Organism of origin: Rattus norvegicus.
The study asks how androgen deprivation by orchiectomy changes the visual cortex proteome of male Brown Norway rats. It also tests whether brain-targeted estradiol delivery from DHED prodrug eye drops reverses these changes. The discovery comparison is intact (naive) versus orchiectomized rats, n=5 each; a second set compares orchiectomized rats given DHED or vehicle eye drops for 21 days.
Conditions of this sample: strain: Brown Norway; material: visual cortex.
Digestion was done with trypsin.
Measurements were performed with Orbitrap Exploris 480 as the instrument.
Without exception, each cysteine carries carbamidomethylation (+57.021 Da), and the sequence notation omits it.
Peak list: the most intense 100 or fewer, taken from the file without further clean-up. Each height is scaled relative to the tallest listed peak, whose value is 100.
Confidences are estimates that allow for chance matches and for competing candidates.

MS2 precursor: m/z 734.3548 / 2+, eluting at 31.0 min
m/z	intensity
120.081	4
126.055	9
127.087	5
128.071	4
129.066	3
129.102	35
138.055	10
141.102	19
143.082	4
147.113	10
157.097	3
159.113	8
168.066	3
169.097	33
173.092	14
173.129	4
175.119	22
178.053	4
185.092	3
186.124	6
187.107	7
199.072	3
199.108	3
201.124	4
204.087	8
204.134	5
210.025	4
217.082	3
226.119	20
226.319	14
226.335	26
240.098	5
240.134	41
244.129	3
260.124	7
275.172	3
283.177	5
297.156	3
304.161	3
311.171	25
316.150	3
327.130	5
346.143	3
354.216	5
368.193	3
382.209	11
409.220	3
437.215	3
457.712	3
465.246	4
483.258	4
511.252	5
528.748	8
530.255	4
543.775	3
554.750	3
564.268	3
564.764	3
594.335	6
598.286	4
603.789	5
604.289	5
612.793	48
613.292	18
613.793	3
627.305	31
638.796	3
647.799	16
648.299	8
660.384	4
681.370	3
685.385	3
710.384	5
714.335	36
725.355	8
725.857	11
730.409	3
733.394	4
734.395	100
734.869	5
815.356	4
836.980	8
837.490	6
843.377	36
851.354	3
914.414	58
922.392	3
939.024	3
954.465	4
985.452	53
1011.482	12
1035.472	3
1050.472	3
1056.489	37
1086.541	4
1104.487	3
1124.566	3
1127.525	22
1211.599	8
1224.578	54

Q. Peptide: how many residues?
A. Residues: 15.

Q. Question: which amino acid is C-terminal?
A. R, that is, arginine.

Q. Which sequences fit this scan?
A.
1) GSVPAAAAESPSMHR, probability 99%

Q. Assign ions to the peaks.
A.
m/z 141.102: int. PA-CO
m/z 143.082: int. AA
m/z 157.097: int. SP-CO
m/z 159.113: int. SV-CO
m/z 169.097: int. PA
m/z 175.119: y_1
m/z 185.092: int. SP
m/z 187.107: int. SV
m/z 199.072: int. ES-H2O
m/z 217.082: int. ES
m/z 226.119: b_3-H2O
m/z 240.134: int. PAA
m/z 244.129: b_3
m/z 311.171: int. PAAA
m/z 382.209: int. PAAAA
m/z 457.712: y_8(2+)
m/z 465.246: b_6-H2O
m/z 483.258: b_6
m/z 511.252: int. PAAAAE
m/z 528.748: y_10(2+)
m/z 530.255: y_4
m/z 564.268: y_11(2+)
m/z 564.764: y_11(2+) 13C
m/z 603.789: y_12-H2O(2+)
m/z 604.289: y_12-H2O(2+) 13C
m/z 612.793: y_12(2+)
m/z 613.292: y_12(2+) 13C
m/z 613.793: y_12(2+) 13C2
m/z 627.305: y_5
m/z 714.335: y_6
m/z 725.355: parent-H2O(2+)
m/z 725.857: parent-H2O(2+) 13C
m/z 843.377: y_7
m/z 914.414: y_8
m/z 985.452: y_9
m/z 1056.489: y_10
m/z 1127.525: y_11
m/z 1224.578: y_12

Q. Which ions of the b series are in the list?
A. b3 and b6.

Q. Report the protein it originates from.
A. Piccolo (presynaptic cytomatrix protein) (Pclo, F1M7V4), residues 66 to 80.

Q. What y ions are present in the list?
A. y1, y4, y5, y6, y7, y8, y9, y10, y11 and y12.